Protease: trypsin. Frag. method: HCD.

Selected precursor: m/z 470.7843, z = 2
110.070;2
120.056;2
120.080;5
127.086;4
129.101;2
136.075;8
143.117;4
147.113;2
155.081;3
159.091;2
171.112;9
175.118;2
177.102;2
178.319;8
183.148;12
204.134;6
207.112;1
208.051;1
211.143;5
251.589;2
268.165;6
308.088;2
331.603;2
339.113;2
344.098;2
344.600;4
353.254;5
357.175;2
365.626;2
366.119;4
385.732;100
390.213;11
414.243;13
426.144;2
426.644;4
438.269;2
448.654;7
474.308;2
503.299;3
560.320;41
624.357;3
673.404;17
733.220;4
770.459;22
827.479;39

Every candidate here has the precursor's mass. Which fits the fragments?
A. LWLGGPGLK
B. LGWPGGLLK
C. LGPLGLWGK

The answer is C, LGPLGLWGK.

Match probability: 0.99
Peak identities: 385.73 y7++, 560.32 y5+, 827.48 y8+, 770.46 y7+, 673.40 y6+, 414.24 y8++, 183.15 internal-PL-CO, 390.21 y3+, 171.11 b2+, 268.17 b3+, 204.13 y2+, 211.14 internal-PL, 143.12 a2+, 127.09 internal-GP-CO, 155.08 internal-GP, 503.30 y4+, 147.11 y1+, 438.27 b5+, 159.09 W immonium, 129.10 y1-H2O+